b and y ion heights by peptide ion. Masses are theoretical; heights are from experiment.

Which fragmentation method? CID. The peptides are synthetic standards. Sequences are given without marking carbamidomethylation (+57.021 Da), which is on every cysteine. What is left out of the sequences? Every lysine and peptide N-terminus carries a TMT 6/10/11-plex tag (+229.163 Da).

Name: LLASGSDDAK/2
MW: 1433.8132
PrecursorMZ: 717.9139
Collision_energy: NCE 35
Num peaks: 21
343.2543 30 b1
376.2757 33 y1
447.3128 100 y2
454.7298 1 y7++
456.3383 31 b2
490.2483 4 y8++
527.3754 32 b3
546.7903 7 y9++
562.3398 44 y3
614.4075 19 b4
671.4290 13 b5
677.3668 10 y4
758.4610 7 b6
764.3987 7 y5
821.4202 20 y6
873.4879 38 b7
908.4523 34 y7
979.4894 35 y8
988.5148 80 b8
1059.5520 11 b9
1092.5735 37 y9

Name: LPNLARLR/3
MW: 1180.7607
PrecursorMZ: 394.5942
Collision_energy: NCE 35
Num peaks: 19
175.1190 34 y1
222.6557 1 y3++
258.1743 8 y4++
288.2030 25 y2
314.7163 9 y5++
343.2543 95 b1
371.7378 3 y6++
420.2641 85 y7++
440.3070 10 b2
444.3041 22 y3
447.7898 65 b6++
504.3318 45 b7++
515.3412 30 y4
554.3500 100 b3
628.4253 3 y5
667.4340 13 b4
738.4711 6 b5
742.4683 1 y6
839.5210 4 y7

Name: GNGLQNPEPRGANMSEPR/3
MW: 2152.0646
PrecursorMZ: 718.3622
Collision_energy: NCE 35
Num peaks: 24
272.1717 21 y2
401.2143 1 y3
458.2561 2 b3
488.2463 1 y4
557.7747 34 y10++
571.3401 4 b4
619.2868 1 y5
622.2960 3 y11++
646.8491 4 b10++
670.8224 6 y12++
675.3598 4 b11++
699.3987 11 b5
767.8998 3 b13++
804.3669 1 y7
813.4417 10 b6
833.4200 3 b14++
861.3883 3 y8
876.9361 11 b15++
910.4944 1 b7
933.9474 5 y17++
941.4574 100 b16++
989.9838 4 b17++
1039.5370 18 b8
1243.5848 1 y11

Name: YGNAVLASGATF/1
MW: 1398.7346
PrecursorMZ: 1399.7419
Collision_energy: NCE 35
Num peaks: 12
393.2336 1 b1
450.2550 3 b2
564.2979 29 b3
635.3350 49 b4
734.4034 94 b5
847.4875 100 b6
918.5247 94 b7
1005.5566 51 b8
1007.5156 2 y11
1062.5781 36 b9
1133.6152 92 b10
1234.6630 72 b11

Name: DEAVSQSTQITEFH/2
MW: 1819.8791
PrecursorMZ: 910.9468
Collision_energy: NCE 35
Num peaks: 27
303.1452 19 y2
345.1971 11 b1
432.1878 6 y3
474.2397 17 b2
533.2354 29 y4
545.2769 32 b3
545.7618 6 y9++
644.3453 100 b4
646.3195 16 y5
731.3773 22 b5
738.8519 1 y13++
774.3781 5 y6
859.4359 44 b6
875.4258 15 y7
946.4679 24 b7
962.4578 12 y8
1047.5156 22 b8
1090.5164 3 y9
1175.5742 53 b9
1177.5483 26 y10
1276.6168 6 y11
1288.6582 61 b10
1347.6539 9 y12
1389.7059 18 b11
1476.6965 6 y13
1518.7485 48 b12
1665.8169 56 b13

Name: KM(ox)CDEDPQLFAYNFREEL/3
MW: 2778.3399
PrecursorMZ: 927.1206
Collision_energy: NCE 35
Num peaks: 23
505.2642 8 b4++
546.2882 1 y4
569.7855 4 b5++
587.4281 3 b1
627.2990 100 b6++
675.8253 1 b7++
693.3566 4 y5
739.8546 14 b8++
763.8856 11 y12++
796.3967 14 b9++
807.3995 7 y6
869.9308 11 b10++
894.4941 1 b3
970.4629 8 y7
986.9811 3 b12++
1041.5000 14 y8
1044.0026 3 b13++
1096.9668 1 y17++
1188.5684 16 y9
1253.5906 8 b6
1301.6525 7 y10
1526.7638 47 y12
1770.8334 3 y14